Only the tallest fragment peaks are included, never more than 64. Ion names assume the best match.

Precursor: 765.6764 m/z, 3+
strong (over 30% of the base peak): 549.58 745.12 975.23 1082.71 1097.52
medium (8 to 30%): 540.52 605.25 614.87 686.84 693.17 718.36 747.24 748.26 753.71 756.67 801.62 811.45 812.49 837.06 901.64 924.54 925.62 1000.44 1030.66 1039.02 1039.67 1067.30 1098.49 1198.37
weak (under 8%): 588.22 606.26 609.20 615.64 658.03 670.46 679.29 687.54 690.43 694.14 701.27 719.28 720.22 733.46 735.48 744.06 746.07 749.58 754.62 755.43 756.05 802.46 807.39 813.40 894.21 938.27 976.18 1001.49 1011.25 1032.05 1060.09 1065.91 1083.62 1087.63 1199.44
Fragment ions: y8 at 1000.44 | y9 +P at 1097.52 | y9++ at 549.58 | y10++ +M at 614.87 | y11++ +E at 679.29 | y12++ +M at 745.12 | y13++ +L at 801.62 | y14++ +A at 837.06 | y15++ +E at 901.64 | y16++ +F at 975.23 | y17++ +Q at 1039.02 | y17+++ at 693.17 | y18++ +S at 1082.71 | b7 at 807.39 | b8 +M at 938.27 | b9 +E at 1067.30 | b10 +M at 1198.37 | y5-H2O at 609.20 | b5-H2O at 605.25 | y8 isotope at 1001.49 | y9 isotope at 1098.49 | b10 isotope at 1199.44
What it could be:
1) MSQFEALMEMPPFEDHVEK: very high
Molecular formula: C101H151N23O32S3; Calculated mass: 2294.0058 Da; Precursor error: +0.7 ppm; Intensity explained: 58%; Bond coverage: 11 of 18; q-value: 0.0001

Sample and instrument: The study covers Bathymodiolus thermophilus and Bathymodiolus azoricus. The enzyme used for digestion was trypsin. Expect fragment mass errors of up to 0.5 m/z.